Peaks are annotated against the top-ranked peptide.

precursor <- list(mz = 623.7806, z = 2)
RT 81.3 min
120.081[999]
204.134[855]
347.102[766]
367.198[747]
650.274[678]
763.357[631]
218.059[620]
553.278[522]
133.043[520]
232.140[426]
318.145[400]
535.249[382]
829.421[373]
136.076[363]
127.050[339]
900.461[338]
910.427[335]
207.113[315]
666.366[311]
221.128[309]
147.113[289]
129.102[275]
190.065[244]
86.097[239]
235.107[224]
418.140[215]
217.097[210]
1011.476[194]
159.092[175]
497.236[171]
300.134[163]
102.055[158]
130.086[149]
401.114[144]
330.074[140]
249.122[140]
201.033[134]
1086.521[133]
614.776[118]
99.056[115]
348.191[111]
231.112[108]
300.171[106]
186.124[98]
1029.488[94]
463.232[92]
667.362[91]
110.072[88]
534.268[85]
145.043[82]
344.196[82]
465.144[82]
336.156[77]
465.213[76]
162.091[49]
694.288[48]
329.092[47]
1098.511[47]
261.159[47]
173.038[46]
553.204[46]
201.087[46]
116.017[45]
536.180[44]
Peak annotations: y(2) 204.134, b(3) 347.102, y(3) 367.198, b(2) 218.059, y(4) 553.278, a(1) 133.043, y(9)-NH3++ 535.249, y(6) 829.421, immonium Y 136.076, y(7) 900.461, internal AY-CO 207.113, y(5) 666.366, y(1) 147.113, y(1)-H2O 129.102, a(2) 190.065, immonium L/I 86.097, internal AY 235.107, b(4) 418.140, immonium W 159.092, immonium E 102.055, y(1)-NH3 130.086, y(9) 1086.521, precursor-H2O++ 614.776, internal AYL 348.191, internal LW 300.171, y(2)-H2O 186.124, internal YLW 463.232, internal AYLW 534.268, b(6) 694.288, b(3)-H2O 329.092, internal EA 201.087
First choice: C(+57.02)GEAYLWYGK [0.99]
Modified residues: carbamidomethylation on C1
Theoretical neutral mass: 1245.5488 Da
Matched intensity: 57%
Bonds covered: 9 of 9
Residues the ladder does not order: none

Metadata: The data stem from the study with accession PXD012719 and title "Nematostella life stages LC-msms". Species of origin: Nematostella vectensis. The protease used was trypsin. Instrument used: Q Exactive. Fragmentation used: HCD.